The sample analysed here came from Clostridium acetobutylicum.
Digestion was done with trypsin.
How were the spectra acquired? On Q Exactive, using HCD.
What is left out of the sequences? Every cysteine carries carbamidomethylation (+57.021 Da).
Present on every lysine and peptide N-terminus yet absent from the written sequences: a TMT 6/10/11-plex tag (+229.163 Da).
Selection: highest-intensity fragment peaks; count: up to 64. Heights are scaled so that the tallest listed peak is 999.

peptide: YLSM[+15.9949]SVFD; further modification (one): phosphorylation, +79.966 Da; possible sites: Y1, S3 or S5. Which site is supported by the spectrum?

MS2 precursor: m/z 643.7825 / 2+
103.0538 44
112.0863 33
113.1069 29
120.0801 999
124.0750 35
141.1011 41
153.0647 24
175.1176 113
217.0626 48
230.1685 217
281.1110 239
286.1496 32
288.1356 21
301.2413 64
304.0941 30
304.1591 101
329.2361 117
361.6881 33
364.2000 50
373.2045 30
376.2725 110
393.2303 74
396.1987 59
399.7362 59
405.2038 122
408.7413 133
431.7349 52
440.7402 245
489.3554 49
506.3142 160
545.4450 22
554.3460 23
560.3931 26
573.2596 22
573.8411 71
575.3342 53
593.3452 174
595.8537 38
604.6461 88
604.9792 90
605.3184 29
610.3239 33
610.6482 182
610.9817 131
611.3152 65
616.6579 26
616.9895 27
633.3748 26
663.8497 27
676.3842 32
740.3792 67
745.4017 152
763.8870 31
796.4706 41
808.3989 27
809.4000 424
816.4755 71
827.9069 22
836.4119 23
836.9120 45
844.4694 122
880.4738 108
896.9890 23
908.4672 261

Putting the modification on S5 matches b_3+ at 593.3452 and b_4+ at 740.3792; putting it on S3 does not. Agreement with b_1+ at 393.2303, b_2+ at 506.3142 and b_3+ at 593.3452 is found for S5 but not for Y1. S5 carries the modification: YLSM[+15.9949]S[+79.9663]VFD.

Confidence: 98%
Peaks accounted for: 120.0801 immonium F, 809.4000 b_5-H3PO4+, 908.4672 b_6-H3PO4+, 281.1110 y_2+, 230.1685 whole tag, 593.3452 b_3+, 506.3142 b_2+, 393.2303 b_1+, 740.3792 b_4+, 575.3342 b_3-H2O+, 676.3842 b_4-CH4SO+